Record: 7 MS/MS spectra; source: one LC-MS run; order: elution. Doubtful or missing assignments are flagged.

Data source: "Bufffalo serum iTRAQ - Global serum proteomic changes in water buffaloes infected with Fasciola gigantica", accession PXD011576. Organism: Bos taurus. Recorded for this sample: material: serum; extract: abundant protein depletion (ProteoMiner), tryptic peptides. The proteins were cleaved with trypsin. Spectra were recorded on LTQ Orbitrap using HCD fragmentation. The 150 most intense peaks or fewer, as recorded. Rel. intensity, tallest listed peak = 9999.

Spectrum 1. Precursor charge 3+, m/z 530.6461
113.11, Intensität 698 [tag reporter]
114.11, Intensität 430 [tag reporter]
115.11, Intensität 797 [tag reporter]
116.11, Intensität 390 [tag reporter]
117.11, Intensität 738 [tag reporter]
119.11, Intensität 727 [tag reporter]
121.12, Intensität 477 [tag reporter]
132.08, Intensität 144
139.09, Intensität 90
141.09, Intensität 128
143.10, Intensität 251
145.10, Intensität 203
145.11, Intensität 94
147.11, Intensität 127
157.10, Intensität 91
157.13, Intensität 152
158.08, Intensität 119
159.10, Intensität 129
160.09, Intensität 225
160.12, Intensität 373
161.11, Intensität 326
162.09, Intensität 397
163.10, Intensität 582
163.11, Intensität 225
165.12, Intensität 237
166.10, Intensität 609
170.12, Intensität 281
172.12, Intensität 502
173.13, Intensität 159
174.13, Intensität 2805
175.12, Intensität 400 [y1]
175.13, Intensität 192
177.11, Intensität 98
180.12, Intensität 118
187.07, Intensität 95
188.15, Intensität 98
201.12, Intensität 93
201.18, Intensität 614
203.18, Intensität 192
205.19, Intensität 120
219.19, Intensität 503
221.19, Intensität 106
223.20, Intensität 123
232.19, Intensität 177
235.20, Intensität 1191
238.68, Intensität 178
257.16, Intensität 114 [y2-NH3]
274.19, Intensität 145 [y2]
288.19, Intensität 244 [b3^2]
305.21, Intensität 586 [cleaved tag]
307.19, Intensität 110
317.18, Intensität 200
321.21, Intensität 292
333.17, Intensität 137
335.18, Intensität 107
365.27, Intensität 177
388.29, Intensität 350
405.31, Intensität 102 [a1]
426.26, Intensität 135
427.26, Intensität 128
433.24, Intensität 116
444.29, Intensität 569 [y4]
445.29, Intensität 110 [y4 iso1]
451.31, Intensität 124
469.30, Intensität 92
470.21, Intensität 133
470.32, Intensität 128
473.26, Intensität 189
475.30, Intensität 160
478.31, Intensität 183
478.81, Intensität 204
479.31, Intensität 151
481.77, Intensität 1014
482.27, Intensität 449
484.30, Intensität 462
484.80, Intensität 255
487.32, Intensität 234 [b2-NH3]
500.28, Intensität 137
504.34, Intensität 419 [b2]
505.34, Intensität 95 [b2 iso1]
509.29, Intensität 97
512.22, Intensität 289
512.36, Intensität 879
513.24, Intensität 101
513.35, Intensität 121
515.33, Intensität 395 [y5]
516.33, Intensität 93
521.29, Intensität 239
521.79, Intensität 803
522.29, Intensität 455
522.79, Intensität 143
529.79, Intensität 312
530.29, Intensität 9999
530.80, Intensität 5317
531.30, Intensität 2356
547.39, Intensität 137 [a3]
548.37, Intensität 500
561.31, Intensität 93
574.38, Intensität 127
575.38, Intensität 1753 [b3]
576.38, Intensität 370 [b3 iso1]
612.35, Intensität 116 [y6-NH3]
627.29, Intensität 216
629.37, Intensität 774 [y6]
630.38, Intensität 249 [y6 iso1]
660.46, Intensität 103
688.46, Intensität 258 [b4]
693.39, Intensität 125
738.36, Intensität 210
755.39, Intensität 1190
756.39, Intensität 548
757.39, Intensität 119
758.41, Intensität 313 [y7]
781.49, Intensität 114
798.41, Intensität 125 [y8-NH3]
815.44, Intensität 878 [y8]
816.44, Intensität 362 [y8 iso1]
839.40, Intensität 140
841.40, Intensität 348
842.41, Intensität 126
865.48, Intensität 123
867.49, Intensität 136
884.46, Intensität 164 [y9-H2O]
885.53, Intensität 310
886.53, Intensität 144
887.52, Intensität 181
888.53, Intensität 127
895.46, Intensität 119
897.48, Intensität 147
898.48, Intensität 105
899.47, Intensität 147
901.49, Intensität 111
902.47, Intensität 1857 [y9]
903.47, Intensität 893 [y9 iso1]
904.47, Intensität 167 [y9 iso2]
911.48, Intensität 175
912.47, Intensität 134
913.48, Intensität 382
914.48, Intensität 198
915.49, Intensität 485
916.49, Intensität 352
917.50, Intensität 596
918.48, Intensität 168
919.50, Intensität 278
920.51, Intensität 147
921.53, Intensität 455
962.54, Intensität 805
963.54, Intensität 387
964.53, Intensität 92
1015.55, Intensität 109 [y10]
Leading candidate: K[iTRAQ8plex]AAISGENAGLVR (prob. 95%)
Error: -2.4 ppm; Cleavages seen: 10 of 12; Protein: Inter-alpha-trypsin inhibitor heavy chain H1 (ITIH1, Q0VCM5); Observed mass: 1588.916 Da

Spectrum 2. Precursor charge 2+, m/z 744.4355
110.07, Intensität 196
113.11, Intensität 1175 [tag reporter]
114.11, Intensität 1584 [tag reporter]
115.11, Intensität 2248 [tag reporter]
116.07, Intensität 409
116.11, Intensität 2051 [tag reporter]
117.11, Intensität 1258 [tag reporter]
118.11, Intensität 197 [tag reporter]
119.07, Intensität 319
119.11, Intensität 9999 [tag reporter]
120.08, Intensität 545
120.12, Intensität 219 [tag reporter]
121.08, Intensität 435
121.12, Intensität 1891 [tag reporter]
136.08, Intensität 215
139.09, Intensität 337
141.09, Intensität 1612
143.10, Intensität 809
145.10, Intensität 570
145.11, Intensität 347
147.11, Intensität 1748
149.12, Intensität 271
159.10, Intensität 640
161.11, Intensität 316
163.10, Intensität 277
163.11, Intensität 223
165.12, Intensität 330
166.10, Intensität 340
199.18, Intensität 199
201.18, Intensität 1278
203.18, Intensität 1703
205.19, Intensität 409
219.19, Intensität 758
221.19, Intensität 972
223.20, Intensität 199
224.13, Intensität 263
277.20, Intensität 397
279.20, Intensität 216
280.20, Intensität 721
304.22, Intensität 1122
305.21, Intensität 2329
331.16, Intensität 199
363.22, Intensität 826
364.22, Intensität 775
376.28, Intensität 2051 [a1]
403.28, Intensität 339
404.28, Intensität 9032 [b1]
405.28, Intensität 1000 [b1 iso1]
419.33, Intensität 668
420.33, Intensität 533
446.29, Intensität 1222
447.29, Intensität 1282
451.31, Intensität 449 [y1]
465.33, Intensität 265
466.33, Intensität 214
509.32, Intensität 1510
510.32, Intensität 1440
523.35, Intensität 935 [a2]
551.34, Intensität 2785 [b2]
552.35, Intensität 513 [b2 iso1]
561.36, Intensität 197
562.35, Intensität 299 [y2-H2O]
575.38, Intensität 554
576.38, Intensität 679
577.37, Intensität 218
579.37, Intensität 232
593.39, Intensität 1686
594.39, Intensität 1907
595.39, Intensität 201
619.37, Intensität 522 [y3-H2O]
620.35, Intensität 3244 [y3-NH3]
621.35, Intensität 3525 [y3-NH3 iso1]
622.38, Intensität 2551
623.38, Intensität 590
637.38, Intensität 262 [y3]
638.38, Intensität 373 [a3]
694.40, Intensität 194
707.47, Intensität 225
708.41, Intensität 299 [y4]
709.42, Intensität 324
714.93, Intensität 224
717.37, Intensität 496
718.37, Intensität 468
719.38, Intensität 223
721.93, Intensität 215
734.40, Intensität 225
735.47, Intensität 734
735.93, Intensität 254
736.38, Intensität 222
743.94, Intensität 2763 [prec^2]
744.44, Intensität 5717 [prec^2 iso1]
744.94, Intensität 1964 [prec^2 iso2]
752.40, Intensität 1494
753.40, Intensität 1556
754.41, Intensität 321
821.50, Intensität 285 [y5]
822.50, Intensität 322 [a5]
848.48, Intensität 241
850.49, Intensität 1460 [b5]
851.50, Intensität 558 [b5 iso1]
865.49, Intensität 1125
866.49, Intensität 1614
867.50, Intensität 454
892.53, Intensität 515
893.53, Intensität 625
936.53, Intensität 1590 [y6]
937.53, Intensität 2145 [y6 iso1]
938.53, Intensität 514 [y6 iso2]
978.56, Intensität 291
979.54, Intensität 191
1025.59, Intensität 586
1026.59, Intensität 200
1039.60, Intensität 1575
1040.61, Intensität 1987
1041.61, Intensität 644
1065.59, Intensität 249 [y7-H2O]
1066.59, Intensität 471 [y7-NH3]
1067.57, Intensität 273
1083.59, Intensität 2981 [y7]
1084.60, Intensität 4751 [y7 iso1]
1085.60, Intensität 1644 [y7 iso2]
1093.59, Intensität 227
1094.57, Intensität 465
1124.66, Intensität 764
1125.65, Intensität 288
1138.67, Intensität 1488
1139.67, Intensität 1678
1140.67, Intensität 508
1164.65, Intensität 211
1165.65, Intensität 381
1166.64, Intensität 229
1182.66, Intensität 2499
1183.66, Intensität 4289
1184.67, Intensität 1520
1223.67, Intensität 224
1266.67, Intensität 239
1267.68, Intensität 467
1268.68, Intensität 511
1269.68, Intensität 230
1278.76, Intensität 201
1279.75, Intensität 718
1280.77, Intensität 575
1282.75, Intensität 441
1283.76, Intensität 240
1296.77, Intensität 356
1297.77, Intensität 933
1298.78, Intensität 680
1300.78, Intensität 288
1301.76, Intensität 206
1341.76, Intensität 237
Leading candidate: [iTRAQ8plex]-VFDIAGEK[iTRAQ8plex] via the M+1 peak (prob. 95%)
Cleavages seen: 6 of 7; Observed mass: 1486.856 Da (M+1 peak)

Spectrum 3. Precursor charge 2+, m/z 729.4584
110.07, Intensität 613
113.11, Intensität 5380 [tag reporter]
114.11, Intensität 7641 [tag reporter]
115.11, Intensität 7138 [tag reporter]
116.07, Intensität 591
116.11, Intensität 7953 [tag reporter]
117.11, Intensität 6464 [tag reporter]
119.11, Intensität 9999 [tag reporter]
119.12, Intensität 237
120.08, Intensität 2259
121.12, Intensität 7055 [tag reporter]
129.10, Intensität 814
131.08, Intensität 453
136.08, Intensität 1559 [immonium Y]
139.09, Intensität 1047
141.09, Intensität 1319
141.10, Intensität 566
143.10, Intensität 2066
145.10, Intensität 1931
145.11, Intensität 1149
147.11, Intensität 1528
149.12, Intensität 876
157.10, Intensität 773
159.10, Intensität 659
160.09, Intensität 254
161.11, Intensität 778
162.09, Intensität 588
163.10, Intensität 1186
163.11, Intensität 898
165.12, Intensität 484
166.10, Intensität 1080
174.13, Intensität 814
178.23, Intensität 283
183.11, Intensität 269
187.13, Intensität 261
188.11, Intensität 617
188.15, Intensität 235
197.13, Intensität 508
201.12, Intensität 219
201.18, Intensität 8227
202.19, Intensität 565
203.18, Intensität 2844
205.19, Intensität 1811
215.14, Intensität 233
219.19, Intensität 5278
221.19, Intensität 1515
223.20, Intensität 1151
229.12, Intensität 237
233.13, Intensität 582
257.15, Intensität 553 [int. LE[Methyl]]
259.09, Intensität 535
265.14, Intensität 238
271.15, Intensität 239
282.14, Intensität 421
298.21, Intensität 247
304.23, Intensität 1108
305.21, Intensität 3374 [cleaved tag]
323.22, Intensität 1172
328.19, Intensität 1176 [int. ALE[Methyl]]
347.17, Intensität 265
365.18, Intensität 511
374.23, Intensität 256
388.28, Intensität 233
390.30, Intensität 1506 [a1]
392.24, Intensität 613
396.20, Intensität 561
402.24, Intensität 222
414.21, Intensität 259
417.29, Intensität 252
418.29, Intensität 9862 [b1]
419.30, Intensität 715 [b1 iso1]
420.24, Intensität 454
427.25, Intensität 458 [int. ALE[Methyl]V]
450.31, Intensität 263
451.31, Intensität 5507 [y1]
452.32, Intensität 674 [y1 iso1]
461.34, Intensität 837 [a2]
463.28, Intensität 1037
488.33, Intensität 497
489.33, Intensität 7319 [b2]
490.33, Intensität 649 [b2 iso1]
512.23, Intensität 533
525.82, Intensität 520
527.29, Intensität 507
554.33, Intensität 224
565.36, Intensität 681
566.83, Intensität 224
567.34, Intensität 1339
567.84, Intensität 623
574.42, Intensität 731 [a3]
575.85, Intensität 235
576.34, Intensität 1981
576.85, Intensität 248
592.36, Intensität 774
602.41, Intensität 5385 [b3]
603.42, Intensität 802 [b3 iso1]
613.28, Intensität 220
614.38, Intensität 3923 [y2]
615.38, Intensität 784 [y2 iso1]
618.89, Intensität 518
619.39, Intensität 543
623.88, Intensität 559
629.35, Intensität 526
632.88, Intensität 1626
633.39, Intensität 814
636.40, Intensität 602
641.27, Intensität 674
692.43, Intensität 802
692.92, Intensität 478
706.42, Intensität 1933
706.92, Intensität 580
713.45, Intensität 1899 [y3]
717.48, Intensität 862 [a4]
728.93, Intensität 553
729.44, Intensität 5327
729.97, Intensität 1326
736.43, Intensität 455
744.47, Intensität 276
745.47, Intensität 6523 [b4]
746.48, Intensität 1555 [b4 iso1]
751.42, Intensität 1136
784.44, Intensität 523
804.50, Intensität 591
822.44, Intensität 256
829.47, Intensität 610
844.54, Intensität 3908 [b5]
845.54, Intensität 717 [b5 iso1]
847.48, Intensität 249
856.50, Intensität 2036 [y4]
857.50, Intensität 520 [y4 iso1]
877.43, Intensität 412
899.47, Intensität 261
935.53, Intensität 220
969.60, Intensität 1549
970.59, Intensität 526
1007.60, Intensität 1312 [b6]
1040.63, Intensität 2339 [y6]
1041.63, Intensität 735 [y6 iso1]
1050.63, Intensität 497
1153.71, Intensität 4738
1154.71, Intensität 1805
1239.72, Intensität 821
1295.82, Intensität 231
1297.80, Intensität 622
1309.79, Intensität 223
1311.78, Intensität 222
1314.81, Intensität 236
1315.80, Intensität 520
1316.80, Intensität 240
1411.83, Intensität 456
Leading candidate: [iTRAQ8plex]-LALE[Methyl]VYK[iTRAQ8plex] (prob. 90%)
Error: -6.3 ppm; Cleavages seen: 6 of 6; Observed mass: 1456.902 Da

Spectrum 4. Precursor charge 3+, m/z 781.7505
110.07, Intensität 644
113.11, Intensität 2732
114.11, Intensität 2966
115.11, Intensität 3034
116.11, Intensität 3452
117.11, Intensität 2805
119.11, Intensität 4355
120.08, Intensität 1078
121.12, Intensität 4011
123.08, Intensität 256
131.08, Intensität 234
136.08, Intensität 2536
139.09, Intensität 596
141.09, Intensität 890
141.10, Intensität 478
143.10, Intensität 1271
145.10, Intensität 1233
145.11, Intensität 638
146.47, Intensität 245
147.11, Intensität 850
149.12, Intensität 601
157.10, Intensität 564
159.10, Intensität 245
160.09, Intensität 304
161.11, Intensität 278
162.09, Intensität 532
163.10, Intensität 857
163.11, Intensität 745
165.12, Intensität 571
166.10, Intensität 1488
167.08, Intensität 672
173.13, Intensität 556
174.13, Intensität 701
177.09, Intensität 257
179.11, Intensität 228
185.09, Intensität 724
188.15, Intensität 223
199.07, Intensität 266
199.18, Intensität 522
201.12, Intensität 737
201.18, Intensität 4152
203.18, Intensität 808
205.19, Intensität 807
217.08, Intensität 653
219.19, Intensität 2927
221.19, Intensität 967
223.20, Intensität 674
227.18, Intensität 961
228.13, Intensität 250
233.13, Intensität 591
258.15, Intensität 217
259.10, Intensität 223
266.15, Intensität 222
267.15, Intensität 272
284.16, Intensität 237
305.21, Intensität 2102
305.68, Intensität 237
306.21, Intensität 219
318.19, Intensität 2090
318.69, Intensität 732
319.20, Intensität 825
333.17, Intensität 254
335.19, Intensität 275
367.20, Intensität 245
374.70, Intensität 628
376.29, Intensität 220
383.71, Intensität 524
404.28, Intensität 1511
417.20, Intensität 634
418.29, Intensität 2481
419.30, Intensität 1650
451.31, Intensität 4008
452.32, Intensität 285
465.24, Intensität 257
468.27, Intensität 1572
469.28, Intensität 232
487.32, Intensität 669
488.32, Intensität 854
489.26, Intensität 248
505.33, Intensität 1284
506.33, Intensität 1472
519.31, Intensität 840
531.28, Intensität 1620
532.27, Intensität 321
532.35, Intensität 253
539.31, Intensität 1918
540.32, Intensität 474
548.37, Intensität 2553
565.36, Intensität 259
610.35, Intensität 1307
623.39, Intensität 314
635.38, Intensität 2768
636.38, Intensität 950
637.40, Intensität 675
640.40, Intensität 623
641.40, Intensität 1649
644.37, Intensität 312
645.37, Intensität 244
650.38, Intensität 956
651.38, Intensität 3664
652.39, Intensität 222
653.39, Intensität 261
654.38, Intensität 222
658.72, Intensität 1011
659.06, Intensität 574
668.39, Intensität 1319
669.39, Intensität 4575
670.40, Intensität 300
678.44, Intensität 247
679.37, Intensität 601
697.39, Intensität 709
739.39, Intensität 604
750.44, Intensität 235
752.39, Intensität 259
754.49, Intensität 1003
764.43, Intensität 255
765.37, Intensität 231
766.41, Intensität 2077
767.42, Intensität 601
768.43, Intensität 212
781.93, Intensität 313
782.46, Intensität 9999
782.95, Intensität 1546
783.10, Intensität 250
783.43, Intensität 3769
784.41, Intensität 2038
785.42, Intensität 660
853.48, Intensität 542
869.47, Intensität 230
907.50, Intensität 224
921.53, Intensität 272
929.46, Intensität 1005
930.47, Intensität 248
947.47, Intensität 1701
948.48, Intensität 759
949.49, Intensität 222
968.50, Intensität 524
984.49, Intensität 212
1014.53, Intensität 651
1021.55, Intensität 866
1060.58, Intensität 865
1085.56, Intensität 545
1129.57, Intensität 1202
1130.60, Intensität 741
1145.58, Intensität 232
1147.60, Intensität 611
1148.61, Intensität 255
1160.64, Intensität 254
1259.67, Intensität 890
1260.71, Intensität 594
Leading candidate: none found
Observed mass: 2342.230 Da

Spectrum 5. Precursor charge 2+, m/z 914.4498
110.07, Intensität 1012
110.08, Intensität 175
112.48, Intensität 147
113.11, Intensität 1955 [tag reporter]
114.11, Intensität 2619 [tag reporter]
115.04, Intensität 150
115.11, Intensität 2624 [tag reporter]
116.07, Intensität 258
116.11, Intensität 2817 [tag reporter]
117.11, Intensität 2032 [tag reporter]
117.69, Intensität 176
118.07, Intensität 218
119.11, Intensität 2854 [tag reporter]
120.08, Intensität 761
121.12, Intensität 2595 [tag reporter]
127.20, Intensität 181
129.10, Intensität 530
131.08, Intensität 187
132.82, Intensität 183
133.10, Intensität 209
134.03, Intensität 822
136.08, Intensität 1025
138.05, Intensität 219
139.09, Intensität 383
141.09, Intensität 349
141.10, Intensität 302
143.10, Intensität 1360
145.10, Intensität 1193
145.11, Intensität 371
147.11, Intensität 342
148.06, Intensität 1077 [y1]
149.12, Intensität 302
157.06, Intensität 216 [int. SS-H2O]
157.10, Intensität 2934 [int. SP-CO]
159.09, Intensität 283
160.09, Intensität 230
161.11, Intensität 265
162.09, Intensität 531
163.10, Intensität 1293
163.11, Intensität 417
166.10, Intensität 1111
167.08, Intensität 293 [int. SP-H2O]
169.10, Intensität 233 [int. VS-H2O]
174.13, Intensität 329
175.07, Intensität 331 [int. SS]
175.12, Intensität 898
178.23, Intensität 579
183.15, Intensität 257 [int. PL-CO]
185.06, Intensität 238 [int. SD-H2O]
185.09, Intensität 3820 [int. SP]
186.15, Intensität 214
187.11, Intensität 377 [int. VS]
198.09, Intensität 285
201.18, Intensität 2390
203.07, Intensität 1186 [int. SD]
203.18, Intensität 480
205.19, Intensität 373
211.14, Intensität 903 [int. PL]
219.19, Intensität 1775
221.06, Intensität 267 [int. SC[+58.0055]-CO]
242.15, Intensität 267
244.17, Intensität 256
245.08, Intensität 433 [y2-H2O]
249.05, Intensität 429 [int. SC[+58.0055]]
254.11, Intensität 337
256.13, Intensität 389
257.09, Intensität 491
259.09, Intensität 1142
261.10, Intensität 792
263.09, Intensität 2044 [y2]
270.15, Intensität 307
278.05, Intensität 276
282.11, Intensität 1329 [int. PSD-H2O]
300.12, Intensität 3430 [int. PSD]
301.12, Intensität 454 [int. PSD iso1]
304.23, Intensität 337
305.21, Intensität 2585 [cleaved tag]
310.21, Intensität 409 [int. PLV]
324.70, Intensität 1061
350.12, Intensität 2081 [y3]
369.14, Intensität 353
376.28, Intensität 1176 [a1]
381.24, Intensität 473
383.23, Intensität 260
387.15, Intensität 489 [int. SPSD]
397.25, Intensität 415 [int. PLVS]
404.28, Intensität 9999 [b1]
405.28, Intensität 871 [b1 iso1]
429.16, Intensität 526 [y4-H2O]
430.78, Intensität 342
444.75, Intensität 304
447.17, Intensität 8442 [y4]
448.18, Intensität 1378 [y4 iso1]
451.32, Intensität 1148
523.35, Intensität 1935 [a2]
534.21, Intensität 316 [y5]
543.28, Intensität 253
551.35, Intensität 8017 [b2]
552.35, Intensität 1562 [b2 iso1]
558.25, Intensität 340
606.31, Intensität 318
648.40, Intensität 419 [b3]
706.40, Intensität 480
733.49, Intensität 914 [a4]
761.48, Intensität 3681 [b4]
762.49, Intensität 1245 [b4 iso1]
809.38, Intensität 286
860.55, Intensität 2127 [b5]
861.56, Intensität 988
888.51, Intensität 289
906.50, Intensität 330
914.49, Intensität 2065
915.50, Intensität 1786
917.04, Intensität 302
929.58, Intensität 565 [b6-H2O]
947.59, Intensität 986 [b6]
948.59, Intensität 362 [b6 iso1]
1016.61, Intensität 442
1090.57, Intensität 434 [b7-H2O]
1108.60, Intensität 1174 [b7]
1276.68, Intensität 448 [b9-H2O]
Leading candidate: [+304.2054]-VFPLVSC[+58.0055]VSSPSDE (prob. 90%)
Observed mass: 1826.885 Da

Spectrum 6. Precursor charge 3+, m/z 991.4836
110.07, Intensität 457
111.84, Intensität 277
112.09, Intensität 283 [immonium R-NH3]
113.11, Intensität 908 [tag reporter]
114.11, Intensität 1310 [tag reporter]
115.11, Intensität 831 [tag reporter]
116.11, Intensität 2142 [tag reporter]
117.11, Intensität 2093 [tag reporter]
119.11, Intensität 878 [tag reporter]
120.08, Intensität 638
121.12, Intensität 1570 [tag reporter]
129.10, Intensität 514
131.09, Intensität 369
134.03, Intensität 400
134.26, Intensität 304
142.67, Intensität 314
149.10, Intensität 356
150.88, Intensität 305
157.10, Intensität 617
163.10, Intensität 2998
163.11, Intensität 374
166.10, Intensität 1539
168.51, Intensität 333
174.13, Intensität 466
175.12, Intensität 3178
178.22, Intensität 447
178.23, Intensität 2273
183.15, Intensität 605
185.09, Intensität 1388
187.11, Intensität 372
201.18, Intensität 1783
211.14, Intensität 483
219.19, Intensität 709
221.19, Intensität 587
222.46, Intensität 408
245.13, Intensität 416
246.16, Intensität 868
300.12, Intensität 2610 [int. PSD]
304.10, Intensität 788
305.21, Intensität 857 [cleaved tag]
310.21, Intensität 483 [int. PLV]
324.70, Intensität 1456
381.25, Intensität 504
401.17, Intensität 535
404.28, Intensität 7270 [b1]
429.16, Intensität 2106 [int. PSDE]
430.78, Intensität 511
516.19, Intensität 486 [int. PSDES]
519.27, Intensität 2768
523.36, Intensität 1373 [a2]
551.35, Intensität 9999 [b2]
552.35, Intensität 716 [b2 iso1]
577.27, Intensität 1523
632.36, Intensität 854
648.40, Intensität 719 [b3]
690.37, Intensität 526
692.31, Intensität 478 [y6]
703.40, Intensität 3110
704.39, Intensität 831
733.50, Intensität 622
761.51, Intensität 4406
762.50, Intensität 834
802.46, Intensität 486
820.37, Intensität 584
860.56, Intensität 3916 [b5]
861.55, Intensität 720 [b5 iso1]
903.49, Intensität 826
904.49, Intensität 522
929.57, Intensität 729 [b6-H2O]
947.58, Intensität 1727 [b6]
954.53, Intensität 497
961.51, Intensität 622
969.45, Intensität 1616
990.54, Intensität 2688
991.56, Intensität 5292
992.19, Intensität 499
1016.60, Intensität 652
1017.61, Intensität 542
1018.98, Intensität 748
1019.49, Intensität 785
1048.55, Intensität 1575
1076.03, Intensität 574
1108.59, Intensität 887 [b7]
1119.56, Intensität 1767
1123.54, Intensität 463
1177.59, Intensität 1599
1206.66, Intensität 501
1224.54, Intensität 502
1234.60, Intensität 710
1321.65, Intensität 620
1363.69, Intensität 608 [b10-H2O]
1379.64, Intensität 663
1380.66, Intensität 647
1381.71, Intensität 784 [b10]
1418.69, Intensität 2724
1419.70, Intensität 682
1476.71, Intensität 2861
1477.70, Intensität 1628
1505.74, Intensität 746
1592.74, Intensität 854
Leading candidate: [+304.2054]-VFPLVSC[+58.0055]VSSPSDESTVALGC[+58.0055]LARD (prob. 85%); none of these (prob. 15%)
Observed mass: 2971.429 Da

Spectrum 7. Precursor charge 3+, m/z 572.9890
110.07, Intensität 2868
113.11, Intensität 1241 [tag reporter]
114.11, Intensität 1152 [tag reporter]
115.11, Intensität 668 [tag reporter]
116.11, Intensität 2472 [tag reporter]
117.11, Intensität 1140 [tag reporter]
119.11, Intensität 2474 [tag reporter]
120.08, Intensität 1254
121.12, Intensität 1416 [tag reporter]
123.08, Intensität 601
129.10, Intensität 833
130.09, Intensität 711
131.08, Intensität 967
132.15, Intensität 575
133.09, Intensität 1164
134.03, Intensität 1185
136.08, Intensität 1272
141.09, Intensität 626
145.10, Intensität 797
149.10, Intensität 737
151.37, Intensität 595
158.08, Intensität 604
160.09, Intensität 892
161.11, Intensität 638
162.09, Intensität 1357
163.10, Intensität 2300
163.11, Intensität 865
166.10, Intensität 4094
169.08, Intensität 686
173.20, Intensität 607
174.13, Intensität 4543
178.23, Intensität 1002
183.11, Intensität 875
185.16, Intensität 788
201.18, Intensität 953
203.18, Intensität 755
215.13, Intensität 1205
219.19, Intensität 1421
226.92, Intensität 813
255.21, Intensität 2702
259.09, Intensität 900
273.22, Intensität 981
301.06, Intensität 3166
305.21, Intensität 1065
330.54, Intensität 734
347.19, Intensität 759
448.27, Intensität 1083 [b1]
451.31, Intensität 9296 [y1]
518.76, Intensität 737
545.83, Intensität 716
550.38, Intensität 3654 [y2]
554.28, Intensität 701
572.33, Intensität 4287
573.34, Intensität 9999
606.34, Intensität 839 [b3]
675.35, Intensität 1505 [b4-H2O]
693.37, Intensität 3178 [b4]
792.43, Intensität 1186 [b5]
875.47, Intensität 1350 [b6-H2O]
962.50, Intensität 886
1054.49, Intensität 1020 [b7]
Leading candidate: [+304.2054]-E[+14.0157]SASVTC[+58.0055]LVK[+304.2054] (prob. 40%); none of these (prob. 60%)
Observed mass: 1715.945 Da